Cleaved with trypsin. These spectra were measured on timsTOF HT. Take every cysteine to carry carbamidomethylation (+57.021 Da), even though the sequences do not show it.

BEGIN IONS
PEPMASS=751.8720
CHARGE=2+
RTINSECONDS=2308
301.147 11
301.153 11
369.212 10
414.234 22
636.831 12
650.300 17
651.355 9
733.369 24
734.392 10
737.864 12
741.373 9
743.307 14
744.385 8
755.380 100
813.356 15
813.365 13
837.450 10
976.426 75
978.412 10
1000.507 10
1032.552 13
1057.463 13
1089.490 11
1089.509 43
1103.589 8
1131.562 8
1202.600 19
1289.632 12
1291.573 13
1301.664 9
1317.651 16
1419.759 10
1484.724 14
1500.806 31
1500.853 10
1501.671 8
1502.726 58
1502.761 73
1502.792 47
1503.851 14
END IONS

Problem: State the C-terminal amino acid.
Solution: Lysine (K).

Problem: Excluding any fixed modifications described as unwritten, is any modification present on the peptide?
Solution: Modifications to report: none.

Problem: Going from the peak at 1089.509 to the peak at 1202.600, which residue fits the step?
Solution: A residue mass of 113.084, that of leucine or isoleucine (L/I), matches the observed gap of 113.091.

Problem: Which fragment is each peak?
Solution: 650.300 y6; 813.365 y7 +Y; 976.426 y8 +Y; 1089.509 y9 +I; 1202.600 y10 +L; 1301.664 y11 +V; 301.153 b3 +SNV; 414.234 b4 +L

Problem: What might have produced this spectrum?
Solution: SNVLIYYTEDGTK (near certain, 99%)

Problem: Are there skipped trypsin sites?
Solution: No missed sites.

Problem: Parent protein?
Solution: Phospho-sugar mutase (D1632_11660, A0A3M7L8J5), residues 510 to 522.

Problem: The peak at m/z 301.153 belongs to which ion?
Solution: That's b3 at m/z 301.153, in other words the first 3 residues (SNV), charge 1+.